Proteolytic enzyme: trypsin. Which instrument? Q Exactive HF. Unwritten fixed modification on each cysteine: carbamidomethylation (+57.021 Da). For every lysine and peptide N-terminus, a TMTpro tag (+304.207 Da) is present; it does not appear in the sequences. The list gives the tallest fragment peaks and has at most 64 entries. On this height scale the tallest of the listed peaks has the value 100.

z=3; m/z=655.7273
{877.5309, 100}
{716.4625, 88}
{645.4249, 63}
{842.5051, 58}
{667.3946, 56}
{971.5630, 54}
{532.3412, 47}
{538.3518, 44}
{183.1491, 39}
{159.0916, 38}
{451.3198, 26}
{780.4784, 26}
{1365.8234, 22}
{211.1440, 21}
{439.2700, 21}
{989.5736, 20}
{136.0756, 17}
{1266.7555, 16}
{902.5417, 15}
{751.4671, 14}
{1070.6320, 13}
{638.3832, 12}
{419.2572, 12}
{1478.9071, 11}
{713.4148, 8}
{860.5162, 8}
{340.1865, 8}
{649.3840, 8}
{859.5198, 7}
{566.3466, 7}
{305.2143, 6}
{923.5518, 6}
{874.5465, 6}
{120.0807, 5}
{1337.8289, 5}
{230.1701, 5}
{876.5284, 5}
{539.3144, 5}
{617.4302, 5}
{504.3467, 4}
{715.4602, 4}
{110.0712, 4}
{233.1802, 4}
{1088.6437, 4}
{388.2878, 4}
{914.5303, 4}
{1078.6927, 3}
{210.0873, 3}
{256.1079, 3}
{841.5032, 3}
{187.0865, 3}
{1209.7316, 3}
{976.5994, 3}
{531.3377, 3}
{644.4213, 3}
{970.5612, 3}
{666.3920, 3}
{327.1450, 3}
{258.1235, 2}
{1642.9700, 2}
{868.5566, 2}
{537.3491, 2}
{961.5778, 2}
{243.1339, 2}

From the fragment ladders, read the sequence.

Precursor m/z = 655.7273, charge = 3+, neutral mass = 1964.160 Da.

y series, C-terminal end first, starting from the mass of water plus a proton (19.018):
y1 451.3198: +432.3020 = K(+304.21)
y2 538.3518: +87.0320 = S
y3 667.3946: +129.0428 = E
y4 780.4784: +113.0838 = L/I
y5 877.5309: +97.0525 = P
y6 976.5994: +99.0685 = V
Remaining mass between the last y ion and MH+: 988.57 = a gap (residues unknown)

b ladder (N-terminus first), start = proton (1.007):
b1 419.2572: +418.2499 = N with the terminal +304.21
b2 532.3412: +113.0840 = L/I
b3 645.4249: +113.0837 = L/I
b4 716.4625: +71.0376 = A
b5 902.5417: +186.0792 = W
b6 989.5736: +87.0319 = S
b7 1088.6437: +99.0701 = V

Assigned peptide NLIAWSVPLESK, theoretical mass 1964.159 Da. These steps cannot tell L from I.

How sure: secure
Peak assignments: 159.09 is imm(W) | 183.15 is internal PL-CO | 211.14 is internal PL | 243.13 is internal LE | 258.12 is internal AW | 305.21 is intact tag | 340.19 is internal PLE | 419.26 is b1 | 439.27 is y5++ | 451.32 is y1 | 504.35 is a2 | 532.34 is b2 | 538.35 is y2 | 617.43 is a3 | 645.42 is b3 | 649.38 is y3-H2O | 667.39 is y3 | 716.46 is b4 | 780.48 is y4 | 859.52 is y5-H2O | 860.52 is y5-H2O isotope | 874.55 is a5 | 877.53 is y5 | 902.54 is b5 | 961.58 is a6 | 971.56 is b6-H2O | 976.60 is y6 | 989.57 is b6 | 1070.63 is b7-H2O | 1088.64 is b7
Probable co-eluting peptide: YAVLYQPLFDK (3+, m/z 655.72): 539.31 is b2 | 566.35 is y2 | 638.38 is b3 | 713.41 is y3 | 751.47 is b4 | 914.53 is b5 | 923.55 is y5